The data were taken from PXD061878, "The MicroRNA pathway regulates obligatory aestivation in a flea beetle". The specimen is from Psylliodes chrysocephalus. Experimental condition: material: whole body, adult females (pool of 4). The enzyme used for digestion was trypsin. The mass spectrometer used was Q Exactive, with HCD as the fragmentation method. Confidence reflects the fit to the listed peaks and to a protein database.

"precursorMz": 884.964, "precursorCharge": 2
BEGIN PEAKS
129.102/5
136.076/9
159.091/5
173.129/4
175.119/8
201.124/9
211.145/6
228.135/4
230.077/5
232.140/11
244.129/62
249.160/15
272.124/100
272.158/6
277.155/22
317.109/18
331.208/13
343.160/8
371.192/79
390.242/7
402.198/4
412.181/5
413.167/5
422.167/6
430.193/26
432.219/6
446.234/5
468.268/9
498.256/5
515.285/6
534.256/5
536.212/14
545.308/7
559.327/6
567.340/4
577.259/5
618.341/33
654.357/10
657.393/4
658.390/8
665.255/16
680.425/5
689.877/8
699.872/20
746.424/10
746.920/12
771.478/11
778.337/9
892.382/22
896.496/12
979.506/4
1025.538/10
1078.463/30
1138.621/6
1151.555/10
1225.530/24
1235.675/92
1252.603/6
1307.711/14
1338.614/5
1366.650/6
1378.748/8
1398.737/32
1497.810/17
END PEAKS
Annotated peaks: imm(Y) (136.08), y1 (175.12), PL internal (211.15), a2 (244.13), b2 (272.12), y3 (331.21), b3 (371.19), y4 (468.27), b4 (534.26), y5 (567.34), y11++ (618.34), y6 (680.43), y12++ (699.87), y8 (896.50), y9 (1025.54), y10 (1138.62), y11 (1235.68), y12 (1398.74), y13 (1497.81)
Possible sequences:
#1 (cam)-DVVYPLESELVHGVR (0.65)
#2 other (0.35)